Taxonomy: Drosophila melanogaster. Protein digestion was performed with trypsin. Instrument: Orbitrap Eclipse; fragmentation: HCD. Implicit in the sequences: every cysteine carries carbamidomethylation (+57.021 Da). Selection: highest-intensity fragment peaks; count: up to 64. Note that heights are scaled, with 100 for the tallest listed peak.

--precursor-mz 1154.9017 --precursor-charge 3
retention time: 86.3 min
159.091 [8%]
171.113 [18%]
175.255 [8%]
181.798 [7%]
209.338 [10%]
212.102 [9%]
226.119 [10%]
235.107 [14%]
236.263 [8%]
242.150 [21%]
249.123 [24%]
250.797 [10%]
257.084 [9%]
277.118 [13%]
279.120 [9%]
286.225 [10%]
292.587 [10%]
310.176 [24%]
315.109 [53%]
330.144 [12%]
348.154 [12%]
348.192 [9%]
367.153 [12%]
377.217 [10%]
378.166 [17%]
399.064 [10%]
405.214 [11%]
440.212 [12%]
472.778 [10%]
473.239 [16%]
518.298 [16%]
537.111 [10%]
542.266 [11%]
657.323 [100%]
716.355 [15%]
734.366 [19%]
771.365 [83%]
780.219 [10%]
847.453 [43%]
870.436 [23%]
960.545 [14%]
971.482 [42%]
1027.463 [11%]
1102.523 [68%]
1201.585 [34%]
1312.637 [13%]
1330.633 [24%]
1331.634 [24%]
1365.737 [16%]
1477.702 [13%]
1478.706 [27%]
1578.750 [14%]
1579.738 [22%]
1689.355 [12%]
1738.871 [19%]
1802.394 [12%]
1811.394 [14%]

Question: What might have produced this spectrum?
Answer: AVAYLSEIIKNYEENFTFEVMTVNPSYYK
Certainty: 0.99

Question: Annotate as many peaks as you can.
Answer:
657.323	y5
771.365	y6
1102.523	y9
847.453	b8
971.482	y8
1201.585	y10
1331.634	y11 isotope
310.176	y2
249.123	int(FT)
1330.633	y11
870.436	y7
242.150	b3
734.366	b7
171.113	b2
378.166	int(TFE)
518.298	b5
1365.737	b12
473.239	y3
716.355	b7-H2O
960.545	b9
235.107	int(AY)
1578.750	y13
1477.702	y12
277.118	int(FE)
348.154	int(PSY)
330.144	int(PSY-H2O)
542.266	y4-H2O
405.214	b4
377.217	a4
212.102	int(NP)
348.192	int(AYL)

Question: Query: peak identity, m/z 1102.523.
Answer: m/z 1102.523, ion y9, the last 9 residues (MTVNPSYYK), charge 1+.

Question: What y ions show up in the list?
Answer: y2, y3, y5, y6, y7, y8, y9, y10, y11, y12 and y13.